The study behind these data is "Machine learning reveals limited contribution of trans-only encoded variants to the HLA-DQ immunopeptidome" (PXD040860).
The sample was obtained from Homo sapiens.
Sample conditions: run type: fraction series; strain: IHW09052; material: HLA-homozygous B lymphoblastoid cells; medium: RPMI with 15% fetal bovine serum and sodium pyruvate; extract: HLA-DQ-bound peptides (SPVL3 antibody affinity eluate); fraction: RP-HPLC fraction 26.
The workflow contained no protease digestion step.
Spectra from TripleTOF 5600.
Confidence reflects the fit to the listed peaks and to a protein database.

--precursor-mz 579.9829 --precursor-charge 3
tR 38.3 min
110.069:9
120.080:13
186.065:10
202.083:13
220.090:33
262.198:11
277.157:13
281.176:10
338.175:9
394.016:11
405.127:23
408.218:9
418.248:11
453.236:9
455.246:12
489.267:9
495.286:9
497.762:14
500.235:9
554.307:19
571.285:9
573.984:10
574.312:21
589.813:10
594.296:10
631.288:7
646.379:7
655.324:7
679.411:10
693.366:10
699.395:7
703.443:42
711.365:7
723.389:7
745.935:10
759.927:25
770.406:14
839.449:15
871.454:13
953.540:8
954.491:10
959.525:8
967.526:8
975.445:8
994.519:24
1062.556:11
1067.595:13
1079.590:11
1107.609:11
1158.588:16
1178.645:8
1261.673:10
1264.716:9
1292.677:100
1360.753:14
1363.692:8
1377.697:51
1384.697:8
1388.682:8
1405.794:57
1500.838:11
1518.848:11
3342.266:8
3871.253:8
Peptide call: [Gln->pyro-Glu]-QVKNFVASHIANILNS
Estimated confidence: 0.99
Formula: C78H124N22O23
Calculated mass: 1736.9210 Da
Mass error: +3.4 ppm
Cleavages seen: 9 of 15
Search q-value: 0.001
Source protein: Apolipoprotein B-100 (APOB, P04114)
Residues: 588-603
Peak assignments:
- imm. H, 110.069
- imm. F, 120.080
- y2-H2O, 202.083
- y2, 220.090
- b4, 453.236
- b9²⁺, 497.762
- b10²⁺, 554.307
- prec-H2O³⁺, 573.984
- prec-NH3³⁺, 574.312
- b11²⁺, 589.813
- b6, 699.395
- b14²⁺, 759.927
- b7, 770.406
- b8-H2O, 839.449
- b9, 994.519
- a10, 1079.590
- b10, 1107.609
- b11, 1178.645
- b12, 1292.677
- b13-NH3, 1388.682
- b13, 1405.794
- b14-H2O, 1500.838
- b14, 1518.848